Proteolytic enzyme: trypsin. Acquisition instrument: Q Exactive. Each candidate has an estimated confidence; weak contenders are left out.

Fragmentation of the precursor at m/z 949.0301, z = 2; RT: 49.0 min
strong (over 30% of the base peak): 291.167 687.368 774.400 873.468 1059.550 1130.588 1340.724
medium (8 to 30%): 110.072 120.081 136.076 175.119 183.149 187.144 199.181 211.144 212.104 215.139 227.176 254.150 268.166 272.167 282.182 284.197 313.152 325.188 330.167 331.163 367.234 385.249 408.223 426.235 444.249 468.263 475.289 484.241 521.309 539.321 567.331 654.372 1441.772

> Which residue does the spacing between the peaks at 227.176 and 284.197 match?
The peaks are 57.021 apart, matching glycine (G) with residue mass 57.021.

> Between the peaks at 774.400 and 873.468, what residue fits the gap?
The spacing comes out at 99.068. That corresponds to valine (V), residue mass 99.068.

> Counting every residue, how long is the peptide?
Length: 19 residues.

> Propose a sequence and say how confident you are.
LLGTATPIAWVSPDAISGK, probability 99%

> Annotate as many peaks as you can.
[(291.167, "y3"), (475.289, "y5"), (687.368, "y7"), (774.400, "y8"), (873.468, "y9"), (1059.550, "y10"), (1130.588, "y11"), (1340.724, "y13"), (1441.772, "y14"), (227.176, "b2"), (284.197, "b3"), (385.249, "b4"), (367.234, "b4-H2O"), (539.321, "b6-H2O"), (199.181, "a2"), (183.149, "internal PI-CO"), (211.144, "internal PI"), (282.182, "internal PIA"), (331.163, "internal GTAT"), (468.263, "internal PIAW"), (484.241, "internal PDAIS"), (567.331, "internal PIAWV")]

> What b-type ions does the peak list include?
b2, b3 and b4.

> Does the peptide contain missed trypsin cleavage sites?
There are none.

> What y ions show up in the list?
y3, y5, y7, y8, y9, y10, y11, y13 and y14.